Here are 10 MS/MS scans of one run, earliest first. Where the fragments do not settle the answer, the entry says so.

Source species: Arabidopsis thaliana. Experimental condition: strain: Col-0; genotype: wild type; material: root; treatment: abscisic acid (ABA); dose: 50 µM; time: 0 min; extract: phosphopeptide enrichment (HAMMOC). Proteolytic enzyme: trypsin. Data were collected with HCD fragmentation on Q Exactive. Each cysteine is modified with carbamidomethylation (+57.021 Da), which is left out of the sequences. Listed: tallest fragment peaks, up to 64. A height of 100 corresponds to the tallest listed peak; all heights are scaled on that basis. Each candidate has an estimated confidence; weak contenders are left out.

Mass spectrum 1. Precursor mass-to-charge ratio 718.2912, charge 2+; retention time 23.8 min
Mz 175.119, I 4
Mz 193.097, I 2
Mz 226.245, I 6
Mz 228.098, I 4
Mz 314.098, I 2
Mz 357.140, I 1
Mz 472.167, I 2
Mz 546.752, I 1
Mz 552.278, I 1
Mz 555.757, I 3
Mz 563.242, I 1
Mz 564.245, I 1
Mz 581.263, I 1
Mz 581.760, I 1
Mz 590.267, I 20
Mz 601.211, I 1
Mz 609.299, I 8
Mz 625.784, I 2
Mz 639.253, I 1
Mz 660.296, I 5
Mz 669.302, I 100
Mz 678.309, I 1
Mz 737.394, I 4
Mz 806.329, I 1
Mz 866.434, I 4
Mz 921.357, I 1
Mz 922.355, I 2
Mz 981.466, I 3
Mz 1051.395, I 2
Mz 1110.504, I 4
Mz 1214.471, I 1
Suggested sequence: SAS(ph)EDEKGTFER - confident
Error: +1.0 ppm
Ion assignments: 175.119 -> y1 | 552.278 -> y4 | 609.299 -> y5 | 737.394 -> y6 | 866.434 -> y7 | 981.466 -> y8 | 1110.504 -> y9 | 555.757 -> y9^2+ | 639.253 -> y10^2+ | 546.752 -> y9-H2O^2+ | 590.267 -> y10-H3PO4^2+ | 625.784 -> y11-H3PO4^2+ | 228.098 -> b3-H3PO4 | 357.140 -> b4-H3PO4 | 472.167 -> b5-H3PO4 | 601.211 -> b6-H3PO4 | 669.302 -> precursor-H3PO4^2+

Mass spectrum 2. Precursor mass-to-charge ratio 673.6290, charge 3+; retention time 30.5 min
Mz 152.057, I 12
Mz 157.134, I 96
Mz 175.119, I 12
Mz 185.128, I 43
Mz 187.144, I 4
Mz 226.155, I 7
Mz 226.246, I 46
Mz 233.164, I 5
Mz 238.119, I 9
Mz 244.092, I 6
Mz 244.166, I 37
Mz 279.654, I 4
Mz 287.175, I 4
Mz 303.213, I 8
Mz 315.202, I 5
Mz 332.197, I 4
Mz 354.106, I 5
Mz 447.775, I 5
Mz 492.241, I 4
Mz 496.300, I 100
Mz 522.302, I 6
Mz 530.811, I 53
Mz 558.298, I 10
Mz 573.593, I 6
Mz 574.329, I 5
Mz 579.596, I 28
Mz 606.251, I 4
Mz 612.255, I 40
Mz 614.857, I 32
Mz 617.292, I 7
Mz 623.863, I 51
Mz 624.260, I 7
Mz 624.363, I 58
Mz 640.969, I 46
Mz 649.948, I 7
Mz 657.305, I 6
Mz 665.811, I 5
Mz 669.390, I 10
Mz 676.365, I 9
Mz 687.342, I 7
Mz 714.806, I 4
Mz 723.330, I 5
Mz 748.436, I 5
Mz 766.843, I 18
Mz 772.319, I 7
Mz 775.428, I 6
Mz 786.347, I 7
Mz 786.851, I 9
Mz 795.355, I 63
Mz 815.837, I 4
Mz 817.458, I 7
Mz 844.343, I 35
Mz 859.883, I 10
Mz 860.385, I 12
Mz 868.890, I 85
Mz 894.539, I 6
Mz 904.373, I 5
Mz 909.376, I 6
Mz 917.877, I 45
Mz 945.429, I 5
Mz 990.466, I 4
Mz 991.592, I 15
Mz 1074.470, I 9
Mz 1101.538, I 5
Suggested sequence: ALFGSDQKEEEEGS(ph)EKR - confident
Error: +1.1 ppm
Ion assignments: 175.119 -> y1 | 303.213 -> y2 | 714.806 -> y11^2+ | 772.319 -> y12^2+ | 815.837 -> y13^2+ | 844.343 -> y14^2+ | 917.877 -> y15^2+ | 612.255 -> y15^3+ | 649.948 -> y16^3+ | 185.128 -> b2 | 332.197 -> b3 | 558.298 -> y5-H3PO4 | 279.654 -> y5-H3PO4^2+ | 687.342 -> y6-H3PO4 | 945.429 -> y8-H3PO4 | 1074.470 -> y9-H3PO4 | 665.811 -> y11-H3PO4^2+ | 723.330 -> y12-H3PO4^2+ | 766.843 -> y13-H3PO4^2+ | 795.355 -> y14-H3PO4^2+ | 868.890 -> y15-H3PO4^2+ | 157.134 -> a2 | 640.969 -> precursor-H3PO4^3+ | 244.092 -> int DQ

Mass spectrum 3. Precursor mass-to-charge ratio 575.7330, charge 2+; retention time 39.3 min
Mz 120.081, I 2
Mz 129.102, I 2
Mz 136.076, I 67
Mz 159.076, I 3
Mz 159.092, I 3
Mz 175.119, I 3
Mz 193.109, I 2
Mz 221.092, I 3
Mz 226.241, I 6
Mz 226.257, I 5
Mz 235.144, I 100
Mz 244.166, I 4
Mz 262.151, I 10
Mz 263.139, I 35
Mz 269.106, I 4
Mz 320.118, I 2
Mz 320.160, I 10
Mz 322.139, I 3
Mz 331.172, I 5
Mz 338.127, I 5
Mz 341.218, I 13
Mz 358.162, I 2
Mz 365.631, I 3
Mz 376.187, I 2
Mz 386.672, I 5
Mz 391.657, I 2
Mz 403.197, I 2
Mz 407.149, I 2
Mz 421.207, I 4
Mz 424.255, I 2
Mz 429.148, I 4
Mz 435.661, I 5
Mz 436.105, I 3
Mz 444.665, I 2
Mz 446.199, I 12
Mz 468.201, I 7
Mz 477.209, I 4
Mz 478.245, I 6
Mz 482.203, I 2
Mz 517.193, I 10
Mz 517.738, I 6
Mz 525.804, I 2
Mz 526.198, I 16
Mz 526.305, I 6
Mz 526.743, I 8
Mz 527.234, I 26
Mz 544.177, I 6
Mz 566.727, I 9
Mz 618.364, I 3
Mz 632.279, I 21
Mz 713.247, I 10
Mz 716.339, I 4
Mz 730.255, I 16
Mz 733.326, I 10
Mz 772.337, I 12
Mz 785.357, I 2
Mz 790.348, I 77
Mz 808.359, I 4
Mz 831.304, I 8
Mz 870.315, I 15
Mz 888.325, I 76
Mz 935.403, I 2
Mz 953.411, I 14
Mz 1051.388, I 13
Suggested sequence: VYGTWDS(ph)SR - fairly confident
Error: +1.9 ppm
Ion assignments: 175.119 -> y1 | 262.151 -> y2 | 429.148 -> y3 | 544.177 -> y4 | 730.255 -> y5 | 365.631 -> y5^2+ | 831.304 -> y6 | 888.325 -> y7 | 444.665 -> y7^2+ | 1051.388 -> y8 | 526.198 -> y8^2+ | 263.139 -> b2 | 320.160 -> b3 | 421.207 -> b4 | 331.172 -> y3-H3PO4 | 446.199 -> y4-H3PO4 | 632.279 -> y5-H3PO4 | 733.326 -> y6-H3PO4 | 407.149 -> y6-H2O^2+ | 790.348 -> y7-H3PO4 | 870.315 -> y7-H2O | 435.661 -> y7-H2O^2+ | 953.411 -> y8-H3PO4 | 477.209 -> y8-H3PO4^2+ | 517.193 -> y8-H2O^2+ | 403.197 -> b4-H2O | 235.144 -> a2 | 526.743 -> precursor-H3PO4^2+ | 566.727 -> precursor-H2O^2+ | 159.076 -> int GT | 221.092 -> int YG | 322.139 -> int YGT | 136.076 -> imm(Y) | 159.092 -> imm(W)

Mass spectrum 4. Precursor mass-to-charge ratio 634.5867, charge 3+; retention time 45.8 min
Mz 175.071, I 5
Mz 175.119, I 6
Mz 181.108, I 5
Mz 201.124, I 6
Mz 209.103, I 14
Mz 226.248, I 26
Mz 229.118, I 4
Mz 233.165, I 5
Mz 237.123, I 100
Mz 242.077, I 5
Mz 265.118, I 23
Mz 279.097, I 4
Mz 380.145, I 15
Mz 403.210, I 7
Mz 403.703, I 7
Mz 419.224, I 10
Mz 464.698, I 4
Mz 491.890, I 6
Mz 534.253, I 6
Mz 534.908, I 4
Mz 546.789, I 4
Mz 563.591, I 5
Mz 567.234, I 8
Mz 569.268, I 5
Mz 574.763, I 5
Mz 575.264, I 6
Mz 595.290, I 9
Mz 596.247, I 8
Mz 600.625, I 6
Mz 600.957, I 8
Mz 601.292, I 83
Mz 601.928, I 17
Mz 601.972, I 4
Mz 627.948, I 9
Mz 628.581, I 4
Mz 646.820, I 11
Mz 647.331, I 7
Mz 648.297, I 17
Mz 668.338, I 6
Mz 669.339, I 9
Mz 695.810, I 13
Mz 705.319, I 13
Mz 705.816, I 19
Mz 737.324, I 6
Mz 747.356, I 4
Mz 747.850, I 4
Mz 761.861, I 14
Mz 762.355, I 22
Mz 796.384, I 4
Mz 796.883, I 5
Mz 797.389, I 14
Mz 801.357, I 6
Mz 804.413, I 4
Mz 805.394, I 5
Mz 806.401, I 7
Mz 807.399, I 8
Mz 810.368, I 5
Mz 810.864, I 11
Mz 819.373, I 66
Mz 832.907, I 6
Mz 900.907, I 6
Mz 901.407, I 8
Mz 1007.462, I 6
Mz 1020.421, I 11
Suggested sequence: DSGAT(ph)PIHDGMRT(ph)PMR - fairly confident
Error: +1.1 ppm
Ion assignments: 175.119 -> y1 | 403.210 -> y3 | 464.698 -> y7^2+ | 695.810 -> y11^2+ | 567.234 -> y14^3+ | 596.247 -> y15^3+ | 646.820 -> y11-H3PO4^2+ | 737.324 -> y12-H3PO4^2+ | 801.357 -> y14-H3PO4^2+ | 242.077 -> b3-H2O | 175.071 -> a2 | 601.928 -> precursor-H3PO4^3+ | 628.581 -> precursor-H2O^3+

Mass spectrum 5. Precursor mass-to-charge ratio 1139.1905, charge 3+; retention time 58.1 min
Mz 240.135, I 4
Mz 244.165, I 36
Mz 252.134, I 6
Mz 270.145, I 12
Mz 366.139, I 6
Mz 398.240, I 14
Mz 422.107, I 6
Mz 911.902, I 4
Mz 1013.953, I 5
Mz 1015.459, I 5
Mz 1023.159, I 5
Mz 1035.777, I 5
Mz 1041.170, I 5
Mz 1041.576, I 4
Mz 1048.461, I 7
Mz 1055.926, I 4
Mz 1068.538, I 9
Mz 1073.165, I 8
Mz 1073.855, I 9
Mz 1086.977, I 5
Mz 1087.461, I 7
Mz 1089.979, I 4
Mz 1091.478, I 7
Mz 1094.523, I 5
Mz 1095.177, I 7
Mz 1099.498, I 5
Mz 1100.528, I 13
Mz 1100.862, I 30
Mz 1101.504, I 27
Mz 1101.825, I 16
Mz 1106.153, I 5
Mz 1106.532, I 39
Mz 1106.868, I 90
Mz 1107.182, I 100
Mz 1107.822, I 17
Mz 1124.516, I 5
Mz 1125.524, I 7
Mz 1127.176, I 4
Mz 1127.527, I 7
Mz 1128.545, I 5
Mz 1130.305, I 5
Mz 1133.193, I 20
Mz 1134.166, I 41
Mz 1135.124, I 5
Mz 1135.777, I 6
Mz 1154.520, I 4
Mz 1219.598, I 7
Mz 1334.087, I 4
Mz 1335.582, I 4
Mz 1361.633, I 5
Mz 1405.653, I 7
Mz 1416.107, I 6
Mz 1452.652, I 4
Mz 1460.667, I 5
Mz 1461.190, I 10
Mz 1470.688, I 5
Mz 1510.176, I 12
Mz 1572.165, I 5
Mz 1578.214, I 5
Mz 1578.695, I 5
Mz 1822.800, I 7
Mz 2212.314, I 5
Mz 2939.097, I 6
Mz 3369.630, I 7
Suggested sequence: TPAKPQS(ph)STGTRS(ph)PNNLLGESQSGNAASSSVPK - doubtful; else TPAKPQSS(ph)TGTRS(ph)PNNLLGESQSGNAASSSVPK - doubtful; else TPAKPQSST(ph)GTRS(ph)PNNLLGESQSGNAASSSVPK - doubtful; else TPAKPQS(ph)S(ph)TGTRSPNNLLGESQSGNAASSSVPK - doubtful
Ion assignments, taking the likeliest candidate: 244.165 -> y2 | 1219.598 -> y13 | 1405.653 -> y15 | 270.145 -> b3 | 398.240 -> b4 | 1335.582 -> b25^2+ | 1460.667 -> y29-H3PO4^2+ | 252.134 -> b3-H2O | 1361.633 -> b13-H3PO4 | 1089.979 -> b20-H2O^2+ | 1106.532 -> precursor-H3PO4^3+ | 1133.193 -> precursor-H2O^3+ | 1106.868 -> precursor-H3PO4^3+ isotope

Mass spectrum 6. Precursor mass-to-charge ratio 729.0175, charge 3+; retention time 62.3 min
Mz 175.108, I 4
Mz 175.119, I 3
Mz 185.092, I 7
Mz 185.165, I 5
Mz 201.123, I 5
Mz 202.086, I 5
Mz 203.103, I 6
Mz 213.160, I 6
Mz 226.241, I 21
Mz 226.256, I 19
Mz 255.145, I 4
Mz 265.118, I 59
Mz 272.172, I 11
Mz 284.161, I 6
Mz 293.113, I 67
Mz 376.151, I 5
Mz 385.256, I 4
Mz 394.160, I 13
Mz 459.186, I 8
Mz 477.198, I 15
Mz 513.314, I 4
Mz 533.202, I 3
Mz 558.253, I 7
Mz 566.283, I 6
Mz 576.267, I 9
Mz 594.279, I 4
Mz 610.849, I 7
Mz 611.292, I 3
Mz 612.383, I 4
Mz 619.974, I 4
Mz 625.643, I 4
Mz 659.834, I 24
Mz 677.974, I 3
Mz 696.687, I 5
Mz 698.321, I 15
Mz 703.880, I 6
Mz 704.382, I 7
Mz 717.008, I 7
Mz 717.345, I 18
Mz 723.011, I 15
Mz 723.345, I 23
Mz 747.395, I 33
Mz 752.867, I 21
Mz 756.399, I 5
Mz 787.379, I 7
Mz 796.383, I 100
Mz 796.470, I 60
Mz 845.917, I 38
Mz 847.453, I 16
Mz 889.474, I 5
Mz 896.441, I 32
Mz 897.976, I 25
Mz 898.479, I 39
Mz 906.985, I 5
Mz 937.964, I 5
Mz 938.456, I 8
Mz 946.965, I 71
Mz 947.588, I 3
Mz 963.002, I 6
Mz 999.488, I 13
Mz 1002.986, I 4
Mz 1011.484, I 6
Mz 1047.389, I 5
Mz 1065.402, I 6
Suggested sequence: YETTVSADGRQT(ph)PSVQIPR - confident
Error: +4.3 ppm
Ion assignments: 175.119 -> y1 | 272.172 -> y2 | 385.256 -> y3 | 513.314 -> y4 | 612.383 -> y5 | 796.470 -> y7 | 659.834 -> y11^2+ | 717.345 -> y12^2+ | 752.867 -> y13^2+ | 796.383 -> y14^2+ | 845.917 -> y15^2+ | 896.441 -> y16^2+ | 946.965 -> y17^2+ | 1011.484 -> y18^2+ | 293.113 -> b2 | 394.160 -> b3 | 594.279 -> b5 | 255.145 -> y2-NH3 | 610.849 -> y11-H3PO4^2+ | 703.880 -> y13-H3PO4^2+ | 747.395 -> y14-H3PO4^2+ | 787.379 -> y14-H2O^2+ | 847.453 -> y16-H3PO4^2+ | 897.976 -> y17-H3PO4^2+ | 937.964 -> y17-H2O^2+ | 938.456 -> y17-NH3^2+ | 376.151 -> b3-H2O | 477.198 -> b4-H2O | 576.267 -> b5-H2O | 265.118 -> a2 | 566.283 -> a5 | 723.011 -> precursor-H2O^3+ | 723.345 -> precursor-NH3^3+ | 175.108 -> int TT-CO | 185.092 -> int PS | 201.123 -> int TV | 203.103 -> int TT | 284.161 -> int PSV | 704.382 -> y13-H3PO4^2+ isotope | 898.479 -> y17-H3PO4^2+ isotope

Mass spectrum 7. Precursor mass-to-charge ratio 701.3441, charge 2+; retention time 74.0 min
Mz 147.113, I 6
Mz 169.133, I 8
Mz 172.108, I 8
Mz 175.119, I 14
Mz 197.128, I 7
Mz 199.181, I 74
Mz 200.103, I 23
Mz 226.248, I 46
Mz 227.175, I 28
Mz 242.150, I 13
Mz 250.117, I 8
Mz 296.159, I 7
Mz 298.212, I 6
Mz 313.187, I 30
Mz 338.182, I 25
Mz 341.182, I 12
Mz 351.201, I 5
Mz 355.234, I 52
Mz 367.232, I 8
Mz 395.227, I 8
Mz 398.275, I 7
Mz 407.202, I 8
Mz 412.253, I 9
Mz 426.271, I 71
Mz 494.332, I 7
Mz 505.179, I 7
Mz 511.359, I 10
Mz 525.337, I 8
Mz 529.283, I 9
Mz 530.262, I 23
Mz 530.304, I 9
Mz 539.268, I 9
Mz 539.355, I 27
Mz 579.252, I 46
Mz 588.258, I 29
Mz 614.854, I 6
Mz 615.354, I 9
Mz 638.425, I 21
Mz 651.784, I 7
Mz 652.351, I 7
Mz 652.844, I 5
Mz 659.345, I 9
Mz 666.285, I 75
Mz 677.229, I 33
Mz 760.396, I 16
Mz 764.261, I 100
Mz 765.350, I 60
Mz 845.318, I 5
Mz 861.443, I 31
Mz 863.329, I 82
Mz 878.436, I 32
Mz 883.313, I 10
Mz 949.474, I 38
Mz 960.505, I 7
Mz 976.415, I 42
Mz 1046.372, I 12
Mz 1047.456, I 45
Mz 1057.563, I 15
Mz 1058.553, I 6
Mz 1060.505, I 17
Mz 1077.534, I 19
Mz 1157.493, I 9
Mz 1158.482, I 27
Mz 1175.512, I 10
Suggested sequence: LIQALVSGDS(ph)YR - confident
Error: +2.5 ppm
Ion assignments: 175.119 -> y1 | 338.182 -> y2 | 505.179 -> y3 | 677.229 -> y5 | 764.261 -> y6 | 863.329 -> y7 | 976.415 -> y8 | 1047.456 -> y9 | 1175.512 -> y10 | 588.258 -> y10^2+ | 227.175 -> b2 | 355.234 -> b3 | 426.271 -> b4 | 539.355 -> b5 | 638.425 -> b6 | 407.202 -> y3-H3PO4 | 579.252 -> y5-H3PO4 | 666.285 -> y6-H3PO4 | 765.350 -> y7-H3PO4 | 845.318 -> y7-H2O | 878.436 -> y8-H3PO4 | 949.474 -> y9-H3PO4 | 1077.534 -> y10-H3PO4 | 1157.493 -> y10-H2O | 1158.482 -> y10-NH3 | 539.268 -> y10-H3PO4^2+ | 199.181 -> a2 | 398.275 -> a4 | 511.359 -> a5 | 652.351 -> precursor-H3PO4^2+ | 172.108 -> int QA-CO | 200.103 -> int QA | 242.150 -> int IQ | 313.187 -> int IQA | 412.253 -> int QALV
Another precursor seems to contribute: NYVDM(ox)DEYPVTTELQNR/3 at m/z 701.65, with 530.304 -> y4 | 659.345 -> y5 | 760.396 -> y6 | 861.443 -> y7 | 883.313 -> b7 | 960.505 -> y8 | 1046.372 -> b8 | 1057.563 -> y9

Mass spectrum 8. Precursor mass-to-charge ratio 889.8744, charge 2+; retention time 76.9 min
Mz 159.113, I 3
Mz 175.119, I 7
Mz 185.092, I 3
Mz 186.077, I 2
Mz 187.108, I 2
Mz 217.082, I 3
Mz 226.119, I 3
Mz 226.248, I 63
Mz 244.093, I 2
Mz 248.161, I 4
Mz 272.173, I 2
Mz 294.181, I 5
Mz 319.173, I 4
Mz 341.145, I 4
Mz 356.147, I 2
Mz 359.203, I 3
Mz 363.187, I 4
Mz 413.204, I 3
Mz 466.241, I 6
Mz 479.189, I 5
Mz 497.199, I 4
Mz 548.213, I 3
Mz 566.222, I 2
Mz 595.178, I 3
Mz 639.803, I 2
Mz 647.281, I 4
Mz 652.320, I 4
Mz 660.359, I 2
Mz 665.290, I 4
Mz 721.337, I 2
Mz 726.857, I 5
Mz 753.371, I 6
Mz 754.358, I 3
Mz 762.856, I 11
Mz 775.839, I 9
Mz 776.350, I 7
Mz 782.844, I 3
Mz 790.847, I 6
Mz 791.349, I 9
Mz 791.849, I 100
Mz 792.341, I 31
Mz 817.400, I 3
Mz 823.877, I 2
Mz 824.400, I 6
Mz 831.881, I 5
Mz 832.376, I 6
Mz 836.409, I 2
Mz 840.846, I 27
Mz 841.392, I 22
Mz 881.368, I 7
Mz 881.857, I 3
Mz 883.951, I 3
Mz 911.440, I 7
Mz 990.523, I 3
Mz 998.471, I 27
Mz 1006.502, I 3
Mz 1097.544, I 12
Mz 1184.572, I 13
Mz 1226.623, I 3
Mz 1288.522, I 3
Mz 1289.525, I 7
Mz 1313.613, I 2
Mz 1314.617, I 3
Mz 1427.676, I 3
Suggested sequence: SS(ph)PNESVSSATWFSGR - tentative; else S(ph)SPNESVSSATWFSGR - tentative
Ion assignments, taking the likeliest candidate: 175.119 -> y1 | 319.173 -> y3 | 466.241 -> y4 | 652.320 -> y5 | 753.371 -> y6 | 824.400 -> y7 | 911.440 -> y8 | 998.471 -> y9 | 1097.544 -> y10 | 1184.572 -> y11 | 1313.613 -> y12 | 762.856 -> y14^2+ | 595.178 -> b5 | 497.199 -> b5-H3PO4 | 881.368 -> precursor-NH3^2+ | 341.145 -> int PNE | 1314.617 -> y12 isotope

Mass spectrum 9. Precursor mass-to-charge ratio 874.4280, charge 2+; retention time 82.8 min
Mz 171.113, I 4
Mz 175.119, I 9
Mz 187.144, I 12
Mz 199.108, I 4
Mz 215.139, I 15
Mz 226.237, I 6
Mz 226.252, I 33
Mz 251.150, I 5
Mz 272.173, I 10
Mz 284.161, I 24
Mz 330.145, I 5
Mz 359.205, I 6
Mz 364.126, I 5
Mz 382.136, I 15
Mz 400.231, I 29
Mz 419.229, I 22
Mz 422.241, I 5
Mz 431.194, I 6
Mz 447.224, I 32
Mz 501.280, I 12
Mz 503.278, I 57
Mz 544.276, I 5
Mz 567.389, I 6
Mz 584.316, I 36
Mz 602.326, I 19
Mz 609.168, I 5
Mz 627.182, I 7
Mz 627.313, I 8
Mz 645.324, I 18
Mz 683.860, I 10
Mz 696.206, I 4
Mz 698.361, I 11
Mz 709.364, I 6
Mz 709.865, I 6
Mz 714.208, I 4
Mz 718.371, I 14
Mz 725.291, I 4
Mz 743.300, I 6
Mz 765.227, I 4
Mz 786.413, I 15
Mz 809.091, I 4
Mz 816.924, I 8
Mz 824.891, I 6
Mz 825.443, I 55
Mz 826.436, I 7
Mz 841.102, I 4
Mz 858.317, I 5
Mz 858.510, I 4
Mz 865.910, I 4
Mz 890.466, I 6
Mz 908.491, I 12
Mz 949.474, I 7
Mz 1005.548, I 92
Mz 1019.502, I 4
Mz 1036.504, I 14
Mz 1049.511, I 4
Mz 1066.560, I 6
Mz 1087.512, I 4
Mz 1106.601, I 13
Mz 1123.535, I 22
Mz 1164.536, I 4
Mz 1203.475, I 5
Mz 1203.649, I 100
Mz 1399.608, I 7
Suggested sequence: TLS(ph)YPTPPLNPQSPR - confident
Error: +4.1 ppm
Ion assignments: 175.119 -> y1 | 272.173 -> y2 | 359.205 -> y3 | 584.316 -> y5 | 698.361 -> y6 | 908.491 -> y8 | 1005.548 -> y9 | 503.278 -> y9^2+ | 1106.601 -> y10 | 1203.649 -> y11 | 602.326 -> y11^2+ | 683.860 -> y12^2+ | 215.139 -> b2 | 382.136 -> b3 | 743.300 -> b6 | 1164.536 -> b10 | 718.371 -> y13-H3PO4^2+ | 284.161 -> b3-H3PO4 | 364.126 -> b3-H2O | 447.224 -> b4-H3PO4 | 544.276 -> b5-H3PO4 | 645.324 -> b6-H3PO4 | 725.291 -> b6-H2O | 1066.560 -> b10-H3PO4 | 187.144 -> a2 | 825.443 -> precursor-H3PO4^2+ | 865.910 -> precursor-NH3^2+ | 171.113 -> int PT-CO | 199.108 -> int PT | 422.241 -> int PPLN

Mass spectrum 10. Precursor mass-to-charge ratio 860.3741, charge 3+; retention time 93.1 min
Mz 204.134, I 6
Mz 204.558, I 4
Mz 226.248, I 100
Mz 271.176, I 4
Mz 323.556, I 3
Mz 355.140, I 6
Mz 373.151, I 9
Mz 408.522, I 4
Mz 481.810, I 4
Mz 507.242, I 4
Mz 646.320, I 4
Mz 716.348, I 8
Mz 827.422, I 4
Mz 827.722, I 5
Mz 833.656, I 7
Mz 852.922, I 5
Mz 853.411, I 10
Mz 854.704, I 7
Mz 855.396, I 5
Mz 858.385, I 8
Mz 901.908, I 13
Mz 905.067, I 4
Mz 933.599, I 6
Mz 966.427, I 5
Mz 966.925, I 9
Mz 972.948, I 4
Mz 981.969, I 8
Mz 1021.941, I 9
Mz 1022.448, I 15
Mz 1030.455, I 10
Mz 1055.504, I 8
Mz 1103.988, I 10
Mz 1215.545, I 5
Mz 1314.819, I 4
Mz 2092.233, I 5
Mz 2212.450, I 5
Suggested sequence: EGWFQESSVAS(ph)PTRFPGETSDGK - fairly confident
Error: -0.3 ppm
Ion assignments: 204.134 -> y2 | 507.242 -> y5 | 646.320 -> y12^2+ | 858.385 -> y16^2+ | 901.908 -> y17^2+ | 966.427 -> y18^2+ | 1030.455 -> y19^2+ | 1103.988 -> y20^2+ | 373.151 -> b3 | 716.348 -> y14-H3PO4^2+ | 852.922 -> y17-H3PO4^2+ | 1021.941 -> y19-NH3^2+ | 355.140 -> b3-H2O | 827.722 -> precursor-H3PO4^3+ | 854.704 -> precursor-NH3^3+ | 966.925 -> y18^2+ isotope | 1022.448 -> y19-NH3^2+ isotope